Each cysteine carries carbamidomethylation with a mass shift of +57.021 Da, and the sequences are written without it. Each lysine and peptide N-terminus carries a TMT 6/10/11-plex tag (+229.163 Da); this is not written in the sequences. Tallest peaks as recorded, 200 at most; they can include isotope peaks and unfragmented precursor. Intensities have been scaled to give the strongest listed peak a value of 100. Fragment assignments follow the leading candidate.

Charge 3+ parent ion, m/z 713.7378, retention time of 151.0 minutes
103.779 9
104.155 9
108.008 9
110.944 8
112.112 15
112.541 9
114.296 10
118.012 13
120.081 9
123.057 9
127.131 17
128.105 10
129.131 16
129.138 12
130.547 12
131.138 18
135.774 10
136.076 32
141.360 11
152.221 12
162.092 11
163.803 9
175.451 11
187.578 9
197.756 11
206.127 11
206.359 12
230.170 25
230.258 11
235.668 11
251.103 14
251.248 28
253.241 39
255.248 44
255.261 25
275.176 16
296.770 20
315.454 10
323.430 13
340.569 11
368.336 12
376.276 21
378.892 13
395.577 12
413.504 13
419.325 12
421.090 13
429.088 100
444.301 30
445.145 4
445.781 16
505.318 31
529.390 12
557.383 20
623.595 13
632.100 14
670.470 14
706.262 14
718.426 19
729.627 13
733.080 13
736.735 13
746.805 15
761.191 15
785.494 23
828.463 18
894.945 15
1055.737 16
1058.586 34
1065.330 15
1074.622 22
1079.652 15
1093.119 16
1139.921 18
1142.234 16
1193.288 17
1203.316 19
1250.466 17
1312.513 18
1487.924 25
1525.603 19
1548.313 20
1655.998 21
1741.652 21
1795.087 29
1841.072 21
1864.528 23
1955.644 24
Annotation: 127.131 reporter, 129.131 reporter, 129.138 reporter, 131.138 reporter, 136.076 imm. Y, 230.170 tag ion, 376.276 y1, 444.301 b2, 505.318 y2, 529.390 a3, 557.383 b3, 670.470 b4, 718.426 y4, 785.494 b5, 1058.586 b8
Potential peptides: {"ITLLDGTDYTVNVEK": "99%"}
Theoretical neutral mass: 2138.1876 Da | Error: +1.8 ppm | Matched intensity: 21% | Cleavages seen: 8 of 14 | Protein match: Erythrocyte membrane protein band 4.1 like 3 (EPB41L3, A0A3Q2CCQ3) | Protein's organism: Cyprinodon variegatus | Neutral mass: 2138.192 Da | Order taken from the database: I1-T2, G6-D8, Y9-V11, N12-V13

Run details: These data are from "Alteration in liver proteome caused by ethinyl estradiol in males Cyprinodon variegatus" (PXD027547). This sample is of Cyprinodon variegatus origin. Experimental condition: run type: fraction series; material: liver; sex: male; TMT mix: 5 ethinyl estradiol 100 ng/L pools and 5 solvent control (DMSO) pools; time: 7 days exposure. The proteins underwent trypsin digestion. Tandem mass spectra were obtained on LTQ Orbitrap Elite.